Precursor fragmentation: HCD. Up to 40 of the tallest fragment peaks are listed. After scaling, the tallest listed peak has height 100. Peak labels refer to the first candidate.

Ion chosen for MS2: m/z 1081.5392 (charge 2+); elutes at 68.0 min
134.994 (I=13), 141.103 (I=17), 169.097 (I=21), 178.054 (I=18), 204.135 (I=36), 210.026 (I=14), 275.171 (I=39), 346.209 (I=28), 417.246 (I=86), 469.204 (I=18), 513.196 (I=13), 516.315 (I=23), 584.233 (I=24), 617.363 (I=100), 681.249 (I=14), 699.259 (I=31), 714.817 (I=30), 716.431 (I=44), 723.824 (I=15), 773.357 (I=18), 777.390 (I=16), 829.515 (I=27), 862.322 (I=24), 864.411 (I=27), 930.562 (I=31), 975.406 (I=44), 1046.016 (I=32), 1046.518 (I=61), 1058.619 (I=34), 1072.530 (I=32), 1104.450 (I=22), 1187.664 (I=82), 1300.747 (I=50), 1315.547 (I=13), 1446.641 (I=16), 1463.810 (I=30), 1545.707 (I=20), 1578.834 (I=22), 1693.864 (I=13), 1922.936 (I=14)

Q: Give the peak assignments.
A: 204.135 y2 +GK, 275.171 y3 +A, 346.209 y4 +A, 417.246 y5 +A, 516.315 y6 +V, 617.363 y7 +T, 716.431 y8 +V, 829.515 y9 +L, 930.562 y10 +T, 1058.619 y11 +Q, 1187.664 y12 +E, 1300.747 y13 +I, 1463.810 y14 +Y, 1578.834 y15 +D, 1693.864 y16 +D, 1922.936 y19 +GGD, 1046.016 y21++ +PA, 169.097 b2 +AP, 469.204 b6, 584.233 b7 +D, 699.259 b8 +D, 862.322 b9 +Y, 975.406 b10 +I, 1104.450 b11 +E, 1446.641 b14 +QTL, 1545.707 b15 +V, 681.249 b8-H2O, 1315.547 b13-H2O, 141.103 a2, 1072.530 p-H2O++, 513.196 internal-PAGGDD, 1046.518 y21++ iso1

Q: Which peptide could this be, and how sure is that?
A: APAGGDDDYIEQTLVTVAAAGK
How sure: 99%
Other candidates: none close

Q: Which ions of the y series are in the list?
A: y2, y3, y4, y5, y6, y7, y8, y9, y10, y11, y12, y13, y14, y15, y16, y19 and y21.

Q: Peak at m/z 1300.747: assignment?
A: Ion y13 is the peak at m/z 1300.747: the last 13 residues (IEQTLVTVAAAGK), charge 1+.

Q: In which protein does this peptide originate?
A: Transcriptional repressor protein YY1 (YY1, P25490), residues 137 to 158.